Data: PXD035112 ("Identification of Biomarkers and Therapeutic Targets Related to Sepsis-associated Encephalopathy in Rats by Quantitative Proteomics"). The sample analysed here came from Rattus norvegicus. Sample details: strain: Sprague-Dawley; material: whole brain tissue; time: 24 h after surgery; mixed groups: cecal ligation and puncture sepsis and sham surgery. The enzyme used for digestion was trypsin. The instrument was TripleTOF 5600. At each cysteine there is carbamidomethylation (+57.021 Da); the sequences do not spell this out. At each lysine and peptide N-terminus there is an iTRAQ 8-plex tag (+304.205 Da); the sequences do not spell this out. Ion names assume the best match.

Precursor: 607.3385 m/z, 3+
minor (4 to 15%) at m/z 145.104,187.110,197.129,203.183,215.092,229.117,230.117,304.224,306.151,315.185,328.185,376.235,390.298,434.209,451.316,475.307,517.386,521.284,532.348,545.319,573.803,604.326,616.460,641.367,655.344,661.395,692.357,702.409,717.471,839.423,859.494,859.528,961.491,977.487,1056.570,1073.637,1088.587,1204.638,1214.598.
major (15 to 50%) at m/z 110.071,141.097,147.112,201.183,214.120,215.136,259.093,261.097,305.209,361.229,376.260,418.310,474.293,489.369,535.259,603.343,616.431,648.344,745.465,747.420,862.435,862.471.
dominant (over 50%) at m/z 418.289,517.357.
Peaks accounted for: 306.151 -> y2, 434.209 -> y3, 535.259 -> y4, 648.344 -> y5, 747.420 -> y6, 862.435 -> y7, 961.491 -> y8, 418.289 -> b1, 517.357 -> b2, 616.431 -> b3, 745.465 -> b4, 859.528 -> b5, 1056.570 -> b7-NH3, 390.298 -> a1, 489.369 -> a2, 717.471 -> a4, 328.185 -> int. VVE, 305.209 -> whole tag
Ranking: {"LVVENVDVLTQMR": "confident"}
Modified residues: only the fixed ones
Chemical formula: C72[13C]7H138N21[15N]O24S
Monoisotopic mass: 1819.0180 Da
Intensity explained: 43%
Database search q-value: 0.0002
Protein match: Nck-associated protein 1 (Nckap1, P55161)
Protein positions: 869-881
Neutral mass: 1818.994 Da
Order taken from the database: M12-R13